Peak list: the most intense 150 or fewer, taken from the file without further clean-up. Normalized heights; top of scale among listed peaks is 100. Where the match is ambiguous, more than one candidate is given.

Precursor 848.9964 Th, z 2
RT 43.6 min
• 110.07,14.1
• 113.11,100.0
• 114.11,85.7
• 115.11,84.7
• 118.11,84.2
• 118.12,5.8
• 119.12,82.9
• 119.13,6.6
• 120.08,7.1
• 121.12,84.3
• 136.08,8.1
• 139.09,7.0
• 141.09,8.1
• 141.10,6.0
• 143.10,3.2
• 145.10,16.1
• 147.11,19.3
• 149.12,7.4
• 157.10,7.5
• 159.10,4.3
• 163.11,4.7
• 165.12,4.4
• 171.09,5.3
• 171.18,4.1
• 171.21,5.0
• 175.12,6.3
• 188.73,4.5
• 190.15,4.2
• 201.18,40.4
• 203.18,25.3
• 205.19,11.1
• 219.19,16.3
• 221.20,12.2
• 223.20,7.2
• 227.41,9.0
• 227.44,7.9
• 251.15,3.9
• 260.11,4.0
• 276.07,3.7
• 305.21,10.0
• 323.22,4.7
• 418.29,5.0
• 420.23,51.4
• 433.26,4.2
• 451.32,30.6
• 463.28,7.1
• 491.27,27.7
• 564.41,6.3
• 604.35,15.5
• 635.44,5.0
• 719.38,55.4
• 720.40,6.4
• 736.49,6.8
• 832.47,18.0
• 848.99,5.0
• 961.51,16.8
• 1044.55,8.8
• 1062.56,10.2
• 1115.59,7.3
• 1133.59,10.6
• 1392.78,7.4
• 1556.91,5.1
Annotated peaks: 113.11: tag reporter | 114.11: tag reporter | 115.11: tag reporter | 118.11: tag reporter | 118.12: tag reporter | 119.12: tag reporter | 121.12: tag reporter | 305.21: intact tag | 420.23: b1 | 433.26: y5 2+ | 451.32: y1 | 463.28: a2 | 491.27: b2 | 564.41: y2 | 604.35: b3 | 635.44: y3 | 719.38: b4 | 736.49: y4 | 832.47: b5 | 961.51: b6 | 1044.55: b7-H2O | 1062.56: b7 | 1115.59: b8-H2O | 1133.59: b8
Candidates, best first:
1) (itraq8)-DALN(deam)IETAIK(itraq8) [high, 99%]
PTMs: an iTRAQ 8-plex tag on the N-terminus, deamidation on N4 and an iTRAQ 8-plex tag on K10
Molecular formula: C61[13C]14H129N17[15N]2O24
Theoretical neutral mass: 1695.9868 Da
Error: -5.1 ppm
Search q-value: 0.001
Observed mass: 1695.978 Da
Order taken from the database: none

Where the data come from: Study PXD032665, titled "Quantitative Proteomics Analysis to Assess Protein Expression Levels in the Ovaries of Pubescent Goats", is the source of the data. Sample from Capra hircus. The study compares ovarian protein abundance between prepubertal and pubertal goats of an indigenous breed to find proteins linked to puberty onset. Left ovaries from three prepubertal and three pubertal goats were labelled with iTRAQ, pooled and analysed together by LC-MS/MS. Sample details: strain: Anhui white goat; material: ovary; itraq mix: prepubertal and pubertal ovaries. The enzyme used for digestion was trypsin. Tandem mass spectra were obtained on Q Exactive HF.